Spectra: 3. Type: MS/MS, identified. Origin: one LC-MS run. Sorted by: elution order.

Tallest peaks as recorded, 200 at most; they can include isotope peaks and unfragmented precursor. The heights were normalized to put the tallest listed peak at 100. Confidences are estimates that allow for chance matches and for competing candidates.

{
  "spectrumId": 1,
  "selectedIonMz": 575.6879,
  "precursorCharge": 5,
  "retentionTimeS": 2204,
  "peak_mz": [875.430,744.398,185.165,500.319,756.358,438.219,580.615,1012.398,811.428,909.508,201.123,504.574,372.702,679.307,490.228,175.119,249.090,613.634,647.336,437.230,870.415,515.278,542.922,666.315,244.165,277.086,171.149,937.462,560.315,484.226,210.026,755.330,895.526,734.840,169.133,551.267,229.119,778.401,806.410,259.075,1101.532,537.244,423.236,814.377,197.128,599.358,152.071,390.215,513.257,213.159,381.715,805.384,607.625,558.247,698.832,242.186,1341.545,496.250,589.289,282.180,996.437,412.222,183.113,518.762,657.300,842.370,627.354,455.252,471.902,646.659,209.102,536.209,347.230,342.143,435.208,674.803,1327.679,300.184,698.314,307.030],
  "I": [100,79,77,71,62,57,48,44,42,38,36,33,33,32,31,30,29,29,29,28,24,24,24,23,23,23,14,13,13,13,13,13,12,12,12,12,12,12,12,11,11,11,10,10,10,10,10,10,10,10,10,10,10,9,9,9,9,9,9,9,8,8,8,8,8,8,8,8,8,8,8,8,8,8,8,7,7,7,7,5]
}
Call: SKRPSAYM(+15.99)VVLGTHTEGGNEPSKQER (confidence 99%)
Annotated peaks: [(744.398, "y6"), (580.615, "y16+++"), (372.702, "y6++"), (490.228, "y13+++"), (175.119, "y1"), (613.634, "y17+++"), (647.336, "y5"), (437.230, "y7++"), (870.415, "y16++"), (515.278, "b14+++"), (542.922, "y15+++"), (666.315, "y12++"), (937.462, "b8"), (560.315, "y4"), (734.840, "y13++"), (551.267, "y10++"), (1101.532, "y10"), (599.358, "a6"), (518.762, "b9++"), (657.300, "y12-H2O++"), (627.354, "b6"), (646.659, "y18+++")]

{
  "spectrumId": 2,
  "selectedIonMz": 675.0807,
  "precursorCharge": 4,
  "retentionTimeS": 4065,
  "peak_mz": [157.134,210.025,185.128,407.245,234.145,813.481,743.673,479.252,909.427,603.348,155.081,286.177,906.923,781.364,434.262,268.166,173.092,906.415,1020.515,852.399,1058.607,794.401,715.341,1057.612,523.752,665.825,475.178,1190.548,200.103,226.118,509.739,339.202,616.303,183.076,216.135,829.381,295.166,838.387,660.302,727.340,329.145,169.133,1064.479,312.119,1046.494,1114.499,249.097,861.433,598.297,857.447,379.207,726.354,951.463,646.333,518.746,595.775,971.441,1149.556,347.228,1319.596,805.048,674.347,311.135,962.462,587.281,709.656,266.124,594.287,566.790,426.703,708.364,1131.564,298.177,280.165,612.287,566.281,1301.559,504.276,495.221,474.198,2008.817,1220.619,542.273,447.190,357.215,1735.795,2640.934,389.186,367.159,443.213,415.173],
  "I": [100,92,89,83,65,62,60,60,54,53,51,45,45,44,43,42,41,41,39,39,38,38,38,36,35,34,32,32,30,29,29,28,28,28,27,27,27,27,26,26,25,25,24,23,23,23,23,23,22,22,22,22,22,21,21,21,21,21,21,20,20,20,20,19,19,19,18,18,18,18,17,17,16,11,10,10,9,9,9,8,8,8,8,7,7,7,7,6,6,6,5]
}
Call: LATALTWEHQNIEGSHDC(+57.02)TVSLSK (confidence 99%)
Annotated peaks: [(157.134, "a2"), (185.128, "b2"), (234.145, "y2"), (909.427, "y8"), (286.177, "b3"), (906.923, "y16++ iso1"), (434.262, "y4"), (268.166, "b3-H2O"), (906.415, "y16++"), (794.401, "y7"), (523.752, "y9++"), (1190.548, "y11"), (339.202, "b4-H2O"), (216.135, "y2-H2O"), (829.381, "y15-NH3++"), (838.387, "y22+++"), (660.302, "y12++"), (1046.494, "y9"), (1114.499, "y19++"), (595.775, "y11++"), (347.228, "y3"), (1319.596, "y12"), (709.656, "y18+++"), (1301.559, "y12-H2O"), (357.215, "b4")]

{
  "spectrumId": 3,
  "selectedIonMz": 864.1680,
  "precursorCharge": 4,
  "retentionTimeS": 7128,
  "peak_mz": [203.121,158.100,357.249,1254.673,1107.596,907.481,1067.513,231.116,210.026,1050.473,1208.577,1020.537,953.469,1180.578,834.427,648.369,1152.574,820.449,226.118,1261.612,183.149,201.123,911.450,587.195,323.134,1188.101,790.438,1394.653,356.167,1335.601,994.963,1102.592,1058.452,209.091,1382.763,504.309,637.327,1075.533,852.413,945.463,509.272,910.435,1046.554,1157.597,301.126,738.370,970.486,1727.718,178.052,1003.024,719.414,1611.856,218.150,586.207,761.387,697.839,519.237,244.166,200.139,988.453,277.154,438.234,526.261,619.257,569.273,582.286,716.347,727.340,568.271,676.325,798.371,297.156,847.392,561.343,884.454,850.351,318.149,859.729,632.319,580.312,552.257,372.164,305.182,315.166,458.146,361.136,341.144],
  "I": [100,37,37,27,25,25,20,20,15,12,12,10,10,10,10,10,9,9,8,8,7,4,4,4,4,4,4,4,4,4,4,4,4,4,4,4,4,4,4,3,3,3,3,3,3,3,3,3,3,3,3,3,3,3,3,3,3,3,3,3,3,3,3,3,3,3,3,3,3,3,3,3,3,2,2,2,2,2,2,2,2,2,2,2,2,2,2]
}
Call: MVSGTDNEVFAHYIFMDNKFSLSTASGFPLK (confidence 90%)
Annotated peaks: [(203.121, "a2"), (357.249, "y3"), (1254.673, "y12"), (1107.596, "y11"), (907.481, "y9"), (231.116, "b2"), (648.369, "y6"), (820.449, "y8"), (201.123, "int. SL"), (1394.653, "b25-H2O++"), (1382.763, "y13"), (504.309, "y4"), (945.463, "y17++"), (301.126, "int. HY"), (719.414, "y7"), (1611.856, "y15"), (519.237, "int. FAHY"), (277.154, "int. YI"), (847.392, "b15-H2O++"), (561.343, "y5"), (318.149, "b3"), (372.164, "int. AHY"), (361.136, "int. SGTD")]

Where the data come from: The sample under study is from Salmo salar. Experimental condition: material: blood plasma. Proteins were subjected to digestion with trypsin. Acquisition was done on Q Exactive.